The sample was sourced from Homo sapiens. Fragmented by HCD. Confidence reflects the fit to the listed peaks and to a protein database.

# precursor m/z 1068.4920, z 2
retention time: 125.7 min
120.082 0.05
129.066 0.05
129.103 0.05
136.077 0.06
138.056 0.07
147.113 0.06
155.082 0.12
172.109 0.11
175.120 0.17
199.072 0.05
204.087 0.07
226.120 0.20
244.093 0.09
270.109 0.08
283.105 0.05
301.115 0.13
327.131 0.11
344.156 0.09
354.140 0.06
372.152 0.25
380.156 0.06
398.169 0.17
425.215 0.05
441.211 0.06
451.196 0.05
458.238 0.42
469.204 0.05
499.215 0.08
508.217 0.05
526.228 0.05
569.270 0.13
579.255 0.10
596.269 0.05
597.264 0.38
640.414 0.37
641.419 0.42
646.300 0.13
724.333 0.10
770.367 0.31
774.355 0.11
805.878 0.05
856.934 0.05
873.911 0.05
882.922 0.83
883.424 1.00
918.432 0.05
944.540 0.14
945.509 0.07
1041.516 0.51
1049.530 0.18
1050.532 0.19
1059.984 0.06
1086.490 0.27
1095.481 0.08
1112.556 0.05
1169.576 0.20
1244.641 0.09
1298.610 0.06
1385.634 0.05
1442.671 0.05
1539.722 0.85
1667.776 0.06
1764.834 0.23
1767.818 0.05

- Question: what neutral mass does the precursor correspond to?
  (m/z − 1.00728) × 2 = 2134.969 Da.

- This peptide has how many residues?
  Its length is 24 residues.

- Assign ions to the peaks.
  int(AG) (129.066), int(PG) (155.082), y1 (175.120), int(GAP) (226.120), b3 (244.093), b4-H2O (283.105), b4 (301.115), y3-NH3 (344.156), b5-H2O (354.140), b5 (372.152), y4-NH3 (441.211), b6-H2O (451.196), y4 (458.238), b6 (469.204), int(PGSQ[Deamidated]GA) (499.215), b7-H2O (508.217), b7 (526.228), a8 (569.270), b8-H2O (579.255), b8 (597.264), y6 (646.300), y16++ (770.367), y7 (774.355), y17++ (805.878), y19-H2O++ (873.911), y19++ (882.922), y19++ isotope (883.424), y20++ (918.432), y10 (1041.516), precursor-NH3++ (1059.984), b14 (1095.481), y11 (1112.556), y12 (1169.576), y13 (1298.610), y14 (1385.634), y15 (1442.671), y16 (1539.722), y18 (1667.776), y19 (1764.834)

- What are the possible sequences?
  GDAGAPGAPGSQ[Deamidated]GAPGLQGMPGER
Estimated confidence: 99%
Could also be: -

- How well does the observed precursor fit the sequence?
  Using the theoretical m/z of 1068.4924, one obtains an error of -0.3 ppm.

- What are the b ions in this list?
  b3, b4, b5, b6, b7, b8 and b14.

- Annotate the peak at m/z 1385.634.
  Peak at m/z 1385.634, assigned y14: the last 14 residues (SQGAPGLQGMPGER), charge 1+.